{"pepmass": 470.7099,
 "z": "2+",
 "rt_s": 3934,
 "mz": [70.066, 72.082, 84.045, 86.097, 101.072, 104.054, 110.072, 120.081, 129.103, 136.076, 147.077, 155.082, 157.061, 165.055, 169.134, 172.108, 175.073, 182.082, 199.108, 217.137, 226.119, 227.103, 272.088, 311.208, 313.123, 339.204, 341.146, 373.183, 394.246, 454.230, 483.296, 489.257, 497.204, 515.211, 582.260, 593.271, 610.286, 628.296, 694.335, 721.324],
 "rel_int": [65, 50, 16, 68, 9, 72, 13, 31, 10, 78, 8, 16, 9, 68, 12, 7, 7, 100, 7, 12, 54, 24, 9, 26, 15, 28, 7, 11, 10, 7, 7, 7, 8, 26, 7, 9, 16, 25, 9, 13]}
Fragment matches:
ion	m/z
y_1	182.082
y_2	313.123
b_2	175.073
b_6	515.211
b_7	628.296
b_2-H2O	157.061
b_3-H2O	272.088
b_6-H2O	497.204
b_7-H2O	610.286
a_2	147.077
internal-PG	155.082
internal-PGA	226.119
internal-PGAL	339.204
internal-DPGA	341.146
immonium P	70.066
immonium L/I	86.097
immonium M	104.054
immonium Y	136.076
Peptide: SSDPGALMY
Confidence: 99%
Other possibilities: none found
PTMs: none; Elemental formula: C40H61N9O15S; Mass error: +4.7 ppm; Explained intensity: 63%; Bond coverage: 4 of 8; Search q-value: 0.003; Source protein: Neutrophil collagenase (MMP8, P22894); Residues: 228-236; Observed mass: 939.405 Da; Residues the ladder does not order: D3-A6

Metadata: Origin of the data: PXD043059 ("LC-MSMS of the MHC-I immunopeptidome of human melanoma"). The material is from Homo sapiens. Sample details: extract: MHC class I immunoprecipitated peptides. These peptides were analyzed without prior protease digestion. Instrument = orbitrap.